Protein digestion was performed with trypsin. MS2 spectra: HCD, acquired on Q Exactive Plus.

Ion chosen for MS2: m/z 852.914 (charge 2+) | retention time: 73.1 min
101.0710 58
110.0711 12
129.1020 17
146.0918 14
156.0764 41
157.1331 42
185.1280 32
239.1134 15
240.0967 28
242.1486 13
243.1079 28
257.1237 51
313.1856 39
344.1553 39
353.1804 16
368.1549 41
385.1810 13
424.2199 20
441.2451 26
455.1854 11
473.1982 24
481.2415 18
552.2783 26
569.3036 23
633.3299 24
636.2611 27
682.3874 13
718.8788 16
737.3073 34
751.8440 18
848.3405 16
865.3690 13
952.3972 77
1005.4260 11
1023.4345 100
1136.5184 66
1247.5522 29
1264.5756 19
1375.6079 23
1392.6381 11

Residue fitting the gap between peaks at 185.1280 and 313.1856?
Here the gap is 128.0576, a match for glutamine (Q) with its residue mass of 128.0586.

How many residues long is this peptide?
The peptide has 15 residues.

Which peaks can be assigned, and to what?
101.07 [imm(Q)], 110.07 [imm(H)], 156.08 [y1], 157.13 [a2], 185.13 [b2], 242.15 [internal-LQ], 243.11 [y2], 257.12 [internal-QQ], 313.19 [b3], 344.16 [y3], 385.18 [internal-QQQ], 424.22 [b4-NH3], 441.25 [b4], 455.19 [y4-H2O], 473.20 [y4], 552.28 [b5-NH3], 569.30 [b5], 636.26 [y5], 682.39 [b6], 737.31 [y6], 751.84 [y13-H2O²⁺], 848.34 [y7-NH3], 865.37 [y7], 952.40 [y8], 1005.43 [y9-H2O], 1023.43 [y9], 1136.52 [y10], 1247.55 [y11-NH3], 1264.58 [y11], 1375.61 [y12-NH3], 1392.64 [y12]

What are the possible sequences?
ALQQQLASQTYETSH
Estimated confidence: 0.99

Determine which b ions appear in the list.
b2, b3, b4, b5 and b6.

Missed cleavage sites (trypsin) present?
None.

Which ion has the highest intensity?
m/z: 1023.4345 | Ion: y9 | Description: the last 9 residues (ASQTYETSH), charge 1+